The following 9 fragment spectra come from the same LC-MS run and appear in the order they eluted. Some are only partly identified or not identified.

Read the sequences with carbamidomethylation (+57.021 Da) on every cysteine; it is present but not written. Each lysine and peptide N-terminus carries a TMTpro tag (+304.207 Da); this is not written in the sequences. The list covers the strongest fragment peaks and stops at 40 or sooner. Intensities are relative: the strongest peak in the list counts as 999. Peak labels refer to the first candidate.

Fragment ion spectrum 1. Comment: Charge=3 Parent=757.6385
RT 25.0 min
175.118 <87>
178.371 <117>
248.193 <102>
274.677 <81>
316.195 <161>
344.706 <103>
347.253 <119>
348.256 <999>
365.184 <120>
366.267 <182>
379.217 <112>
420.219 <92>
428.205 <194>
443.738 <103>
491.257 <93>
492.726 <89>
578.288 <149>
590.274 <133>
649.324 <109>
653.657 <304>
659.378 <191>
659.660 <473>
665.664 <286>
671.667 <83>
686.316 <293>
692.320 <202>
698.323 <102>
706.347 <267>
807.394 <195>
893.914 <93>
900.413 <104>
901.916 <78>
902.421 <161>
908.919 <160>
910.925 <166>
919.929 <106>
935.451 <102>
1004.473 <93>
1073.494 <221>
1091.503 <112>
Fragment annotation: 175.118 is y1 +R; 420.219 is y4 +TSG; 491.257 is y5 +A; 578.288 is y6 +S; 649.324 is y7 +A; 706.347 is y8 +G; 807.394 is y9 +T; 935.451 is y10 +Q; 274.677 is b2++ +SR; 365.184 is b3++ +T[Phospho]; 1004.473 is y11-H3PO4; 1091.503 is y12-H3PO4; 316.195 is b3-H3PO4++; 344.706 is b4-H3PO4++; 428.205 is b5-H3PO4++; 492.726 is b6-H3PO4++
Peptide call: SRT[Phospho]GS[Phospho]ESS[Phospho]QTGASATSGR
Assignment confidence: uncertain
Alternative assignments: S[Phospho]RTGS[Phospho]ESS[Phospho]QTGASATSGR - outside chance; SRT[Phospho]GS[Phospho]ES[Phospho]SQTGASATSGR - outside chance
Positional isomers that this scan does not fully resolve.
Precursor neutral mass: 2269.894 Da

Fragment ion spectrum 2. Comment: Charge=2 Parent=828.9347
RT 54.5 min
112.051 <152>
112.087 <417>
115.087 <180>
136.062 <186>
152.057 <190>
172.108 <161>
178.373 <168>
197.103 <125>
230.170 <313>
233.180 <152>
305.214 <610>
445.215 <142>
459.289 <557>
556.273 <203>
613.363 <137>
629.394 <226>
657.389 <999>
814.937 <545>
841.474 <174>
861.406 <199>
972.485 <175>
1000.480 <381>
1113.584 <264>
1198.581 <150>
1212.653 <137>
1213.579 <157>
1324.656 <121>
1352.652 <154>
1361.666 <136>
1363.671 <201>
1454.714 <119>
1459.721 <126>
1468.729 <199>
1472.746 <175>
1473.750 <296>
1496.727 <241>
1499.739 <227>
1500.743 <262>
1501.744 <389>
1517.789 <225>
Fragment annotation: 445.215 is y5; 1000.480 is y11; 1198.581 is y13 +PT; 459.289 is b2 +PG; 657.389 is b4 +PT; 841.474 is b6 +PS; 1113.584 is b9 +GTN; 1212.653 is b10 +V; 629.394 is a4; 556.273 is int PSGTNV; 112.087 is imm R-NH3; 305.214 is intact tag
Peptide call: PGPTPSGTNVGS[Dehydrated]SGR
Assignment confidence: outside chance
Alternative assignments: PGPTPSGTNVGSS[Dehydrated]GR - outside chance
Positional isomers that this scan does not fully resolve.
Precursor neutral mass: 1655.855 Da

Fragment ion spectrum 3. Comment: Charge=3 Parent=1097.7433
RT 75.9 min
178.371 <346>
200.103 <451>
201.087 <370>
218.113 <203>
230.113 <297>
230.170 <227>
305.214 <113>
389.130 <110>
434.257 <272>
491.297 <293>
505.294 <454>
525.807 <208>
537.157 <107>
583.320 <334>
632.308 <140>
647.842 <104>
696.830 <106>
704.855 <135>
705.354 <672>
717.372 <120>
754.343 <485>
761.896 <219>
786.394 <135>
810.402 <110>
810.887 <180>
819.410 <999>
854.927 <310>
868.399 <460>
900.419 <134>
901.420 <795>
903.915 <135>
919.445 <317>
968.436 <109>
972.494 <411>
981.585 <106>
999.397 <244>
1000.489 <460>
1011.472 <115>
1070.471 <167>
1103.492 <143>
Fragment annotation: 218.113 is y2 +QA; 981.585 is b3 +KED; 491.297 is b3++; 632.308 is b5++ +S[Phospho]D; 696.830 is b6++ +E; 754.343 is b7++ +D; 810.887 is b8++ +L; 868.399 is b9++ +D; 903.915 is b10++ +A; 968.436 is b11++ +E; 200.103 is y2-H2O; 201.087 is y2-NH3; 525.807 is b4-H3PO4++; 583.320 is b5-H3PO4++; 647.842 is b6-H3PO4++; 705.354 is b7-H3PO4++; 761.896 is b8-H3PO4++; 819.410 is b9-H3PO4++; 854.927 is b10-H3PO4++; 919.445 is b11-H3PO4++; 230.113 is int TQ; 389.130 is int DGDT; 305.214 is intact tag
Peptide call: KEDS[Phospho]DEDLDAES[Phospho]DS[Phospho]DGEDGDTQA
Assignment confidence: uncertain
Alternative assignments: KEDS[Phospho]DEDLDAESDS[Phospho]DGEDGDT[Phospho]QA - outside chance; KEDS[Phospho]DEDLDAES[Phospho]DSDGEDGDT[Phospho]QA - outside chance
Positional isomers that this scan does not fully resolve.
Precursor neutral mass: 3290.208 Da

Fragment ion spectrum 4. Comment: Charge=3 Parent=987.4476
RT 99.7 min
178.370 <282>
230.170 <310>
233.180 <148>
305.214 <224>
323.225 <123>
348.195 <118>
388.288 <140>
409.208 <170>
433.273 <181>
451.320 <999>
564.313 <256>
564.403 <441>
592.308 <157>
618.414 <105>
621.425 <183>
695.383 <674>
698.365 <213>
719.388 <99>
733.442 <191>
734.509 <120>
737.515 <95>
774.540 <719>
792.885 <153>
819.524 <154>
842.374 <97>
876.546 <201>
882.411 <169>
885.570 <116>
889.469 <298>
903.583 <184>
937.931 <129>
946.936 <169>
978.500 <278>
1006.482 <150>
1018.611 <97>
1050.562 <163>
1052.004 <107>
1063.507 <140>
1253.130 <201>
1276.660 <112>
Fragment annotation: 451.320 is y1 +K; 564.403 is y2 +I; 774.540 is y4 +PL; 903.583 is y5 +E; 1018.611 is y6 +D; 737.515 is b1 +K; 885.570 is y5-H2O; 698.365 is b7-H3PO4++; 305.214 is intact tag
Peptide call: KESES[Phospho]EDS[Phospho]S[Phospho]DDEPLIK
Assignment confidence: uncertain
Alternative assignments: KES[Phospho]ESEDS[Phospho]S[Phospho]DDEPLIK - outside chance
Positional isomers that this scan does not fully resolve.
Precursor neutral mass: 2959.321 Da

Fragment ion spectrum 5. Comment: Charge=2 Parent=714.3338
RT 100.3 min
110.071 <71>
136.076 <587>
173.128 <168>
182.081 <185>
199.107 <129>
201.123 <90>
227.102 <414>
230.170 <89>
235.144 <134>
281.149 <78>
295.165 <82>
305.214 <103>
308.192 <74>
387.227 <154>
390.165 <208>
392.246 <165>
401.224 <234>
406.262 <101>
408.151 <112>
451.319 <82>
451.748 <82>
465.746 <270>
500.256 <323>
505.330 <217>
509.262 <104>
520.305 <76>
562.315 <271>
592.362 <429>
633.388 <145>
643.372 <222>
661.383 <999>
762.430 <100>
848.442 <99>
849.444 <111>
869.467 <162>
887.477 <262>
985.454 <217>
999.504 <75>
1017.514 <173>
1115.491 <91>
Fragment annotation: 182.081 is y1 +Y; 295.165 is y2 +L; 392.246 is b1 +S; 505.330 is b2 +L; 592.362 is b3 +S; 762.430 is b5-H3PO4; 1115.491 is b8-H2O; 136.076 is imm Y; 305.214 is intact tag
Peptide call: SLSTS[Phospho]GESLY
Assignment confidence: uncertain
Alternative assignments: SLSTSGES[Phospho]LY - outside chance; SLST[Phospho]SGESLY - outside chance
Positional isomers that this scan does not fully resolve.
Precursor neutral mass: 1426.653 Da

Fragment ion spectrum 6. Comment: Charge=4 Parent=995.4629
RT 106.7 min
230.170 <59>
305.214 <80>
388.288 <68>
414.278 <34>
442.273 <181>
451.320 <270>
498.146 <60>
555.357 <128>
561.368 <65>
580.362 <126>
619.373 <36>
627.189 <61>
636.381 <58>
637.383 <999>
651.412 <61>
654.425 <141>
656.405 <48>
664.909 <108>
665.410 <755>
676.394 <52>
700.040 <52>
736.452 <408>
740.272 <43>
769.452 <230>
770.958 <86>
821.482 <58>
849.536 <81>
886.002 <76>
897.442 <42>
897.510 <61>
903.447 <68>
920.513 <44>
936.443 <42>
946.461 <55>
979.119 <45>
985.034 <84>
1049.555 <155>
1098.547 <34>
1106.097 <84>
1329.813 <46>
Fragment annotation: 451.320 is y1 +K; 580.362 is y2 +E; 637.383 is y3 +G; 736.452 is y4 +V; 849.536 is y5 +L; 442.273 is b1 +H; 555.357 is b2 +I; 654.425 is b3 +V; 619.373 is y3-H2O; 656.405 is b7-NH3++; 414.278 is a1; 561.368 is int GAK; 305.214 is intact tag
Peptide call: HIVNGAKPNTES[Phospho]EEIS[Phospho]S[Phospho]EDDELVGEK
Assignment confidence: outside chance
Alternative assignments: HIVNGAKPNT[Phospho]ES[Phospho]EEIS[Phospho]SEDDELVGEK - outside chance; HIVNGAKPNT[Phospho]ES[Phospho]EEISS[Phospho]EDDELVGEK - outside chance; HIVNGAKPNT[Phospho]ESEEIS[Phospho]S[Phospho]EDDELVGEK - outside chance
Positional isomers that this scan does not fully resolve.
Precursor neutral mass: 3977.822 Da

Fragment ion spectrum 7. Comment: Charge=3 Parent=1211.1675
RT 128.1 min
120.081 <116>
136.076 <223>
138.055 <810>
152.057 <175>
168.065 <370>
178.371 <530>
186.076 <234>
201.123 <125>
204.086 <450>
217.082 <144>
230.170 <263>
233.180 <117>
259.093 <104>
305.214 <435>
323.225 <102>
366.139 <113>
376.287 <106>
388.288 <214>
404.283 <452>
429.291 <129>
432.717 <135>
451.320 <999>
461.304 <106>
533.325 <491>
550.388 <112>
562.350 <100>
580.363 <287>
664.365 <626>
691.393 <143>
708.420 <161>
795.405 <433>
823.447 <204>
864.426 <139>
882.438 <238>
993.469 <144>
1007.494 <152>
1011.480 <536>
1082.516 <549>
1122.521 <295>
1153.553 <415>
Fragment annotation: 451.320 is y1 +K; 580.363 is y2 +E; 708.420 is y3 +Q; 823.447 is y4 +D; 404.283 is b1 +V; 533.325 is b2 +E; 664.365 is b3 +M; 795.405 is b4 +M; 882.438 is b5 +S; 1011.480 is b6 +E; 1082.516 is b7 +A; 1153.553 is b8 +A; 562.350 is y2-H2O; 691.393 is y3-NH3; 1007.494 is y6-H3PO4; 1122.521 is y7-H3PO4; 864.426 is b5-H2O; 993.469 is b6-H2O; 376.287 is a1; 217.082 is int SE; 136.076 is imm Y; 305.214 is intact tag
Peptide call: VEMMSEAALNGNGEDLNS[Phospho]YDS[Phospho]DDQEK isolated at M+2
Assignment confidence: uncertain
Alternative assignments: VEMMSEAALN[Deamidated]GNGEDLNS[Phospho]Y[Phospho]DSDDQEK isolated at M+1 - outside chance; VEMMSEAALNGN[Deamidated]GEDLNS[Phospho]Y[Phospho]DSDDQEK isolated at M+1 - outside chance; VEMMSEAALNGNGEDLNSY[Phospho]DS[Phospho]DDQEK isolated at M+2 - outside chance
Precursor neutral mass: 3630.481 Da (M+2 peak)

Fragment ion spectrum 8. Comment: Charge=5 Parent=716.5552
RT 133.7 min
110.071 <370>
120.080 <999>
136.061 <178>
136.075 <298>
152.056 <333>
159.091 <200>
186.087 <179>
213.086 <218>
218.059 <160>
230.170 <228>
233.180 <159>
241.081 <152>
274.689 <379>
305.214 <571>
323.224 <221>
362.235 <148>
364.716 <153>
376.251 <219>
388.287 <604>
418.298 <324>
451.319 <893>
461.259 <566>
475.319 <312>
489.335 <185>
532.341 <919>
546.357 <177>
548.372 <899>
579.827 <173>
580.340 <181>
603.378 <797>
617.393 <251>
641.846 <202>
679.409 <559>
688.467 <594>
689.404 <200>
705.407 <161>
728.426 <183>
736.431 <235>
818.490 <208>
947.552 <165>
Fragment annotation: 451.319 is y1 +K; 548.372 is y2 +P; 274.689 is y2++; 362.235 is b1 +G; 475.319 is b2 +I; 532.341 is b3 +G; 679.409 is b4 +F; 736.431 is b5 +G; 617.393 is y3-H3PO4; 186.087 is int GQ; 218.059 is int GC; 110.071 is imm H; 120.080 is imm F; 305.214 is intact tag
Peptide call: GIGFGQGAGCLSTDTGEHLGLQFQQS[Phospho]PK
Assignment confidence: probable
Alternative assignments: n/a
PTMs: phosphorylation on S26
Precursor neutral mass: 3577.740 Da

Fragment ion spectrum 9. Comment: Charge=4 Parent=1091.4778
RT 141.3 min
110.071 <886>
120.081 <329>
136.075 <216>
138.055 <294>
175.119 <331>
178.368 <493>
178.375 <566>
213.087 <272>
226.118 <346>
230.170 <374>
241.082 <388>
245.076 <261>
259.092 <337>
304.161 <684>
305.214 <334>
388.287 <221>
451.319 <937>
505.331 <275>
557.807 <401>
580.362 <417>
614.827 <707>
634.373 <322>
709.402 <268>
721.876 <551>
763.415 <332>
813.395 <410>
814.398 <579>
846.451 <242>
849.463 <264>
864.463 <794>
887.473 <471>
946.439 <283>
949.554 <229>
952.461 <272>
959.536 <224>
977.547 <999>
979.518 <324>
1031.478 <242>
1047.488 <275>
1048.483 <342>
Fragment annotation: 451.319 is y1 +K; 580.362 is y2 +E; 709.402 is y3 +E; 505.331 is b2 +SL; 634.373 is b3 +E; 763.415 is b4 +E; 864.463 is b5 +T; 977.547 is b6 +L; 557.807 is b7++ +H; 614.827 is b8++ +N; 721.876 is b10++ +VD; 849.463 is y5-H3PO4; 952.461 is y14-H3PO4++; 846.451 is b5-H2O; 959.536 is b6-H2O; 949.554 is a6; 241.082 is int EE-H2O; 245.076 is int DE; 259.092 is int EE; 110.071 is imm H; 305.214 is intact tag
Peptide call: SLEETLHNVDLS[Phospho]S[Phospho]DDELPRDEEALEDS[Phospho]AEEK
Assignment confidence: favoured
Alternative assignments: n/a
Precursor neutral mass: 4361.882 Da

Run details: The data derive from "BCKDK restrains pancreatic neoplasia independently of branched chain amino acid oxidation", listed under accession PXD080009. Species of origin: Mus musculus. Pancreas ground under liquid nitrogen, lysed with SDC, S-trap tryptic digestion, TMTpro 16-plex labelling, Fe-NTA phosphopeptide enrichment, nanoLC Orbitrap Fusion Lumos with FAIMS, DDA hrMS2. The sample: material: pancreas tissue; extract: phosphopeptide enrichment (Fe-NTA). Digestion protease: trypsin. Precursors were fragmented using HCD; instrument: Orbitrap Fusion Lumos.